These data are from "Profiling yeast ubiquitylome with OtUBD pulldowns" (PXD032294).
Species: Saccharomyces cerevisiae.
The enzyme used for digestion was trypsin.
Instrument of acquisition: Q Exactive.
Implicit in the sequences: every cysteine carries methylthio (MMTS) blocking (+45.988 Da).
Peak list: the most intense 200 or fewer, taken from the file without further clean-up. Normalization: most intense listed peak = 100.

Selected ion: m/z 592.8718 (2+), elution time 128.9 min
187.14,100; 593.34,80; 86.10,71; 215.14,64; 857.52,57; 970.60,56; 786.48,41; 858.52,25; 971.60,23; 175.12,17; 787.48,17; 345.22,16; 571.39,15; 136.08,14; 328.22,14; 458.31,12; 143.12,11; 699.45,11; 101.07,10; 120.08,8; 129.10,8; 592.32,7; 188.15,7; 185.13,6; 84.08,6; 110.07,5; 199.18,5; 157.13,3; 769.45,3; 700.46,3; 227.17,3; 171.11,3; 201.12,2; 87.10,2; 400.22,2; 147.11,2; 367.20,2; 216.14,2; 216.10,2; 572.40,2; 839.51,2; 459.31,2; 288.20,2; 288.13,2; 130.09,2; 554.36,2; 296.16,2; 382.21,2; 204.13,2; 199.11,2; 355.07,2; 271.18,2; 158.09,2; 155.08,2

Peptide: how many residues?
11 residues long.

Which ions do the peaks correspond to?
175.12 -> y1 +R; 288.20 -> y2 +I; 345.22 -> y3 +G; 458.31 -> y4 +I; 571.39 -> y5 +L; 699.45 -> y6 +Q; 786.48 -> y7 +S; 857.52 -> y8 +A; 970.60 -> y9 +L; 215.14 -> b2 +TL; 328.22 -> b3 +L; 158.09 -> y1-NH3; 271.18 -> y2-NH3; 554.36 -> y5-NH3; 769.45 -> y7-NH3; 839.51 -> y8-H2O; 187.14 -> a2; 143.12 -> int. IG-CO; 157.13 -> int. LA-CO; 171.11 -> int. IG; 185.13 -> int. LA; 199.18 -> int. LL-CO; 216.10 -> int. SQ; 227.17 -> int. LL; 400.22 -> int. LASQ; 86.10 -> imm(L/I); 101.07 -> imm(Q); 87.10 -> imm(L/I) iso1; 188.15 -> a2 iso1; 216.14 -> b2 iso1; 459.31 -> y4 iso1; 572.40 -> y5 iso1; 700.46 -> y6 iso1; 787.48 -> y7 iso1; 858.52 -> y8 iso1; 971.60 -> y9 iso1

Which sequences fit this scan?
TLLASQLIGIR
Confidence in the match: 99%

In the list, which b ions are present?
b2 and b3.

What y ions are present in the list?
y1, y2, y3, y4, y5, y6, y7, y8 and y9.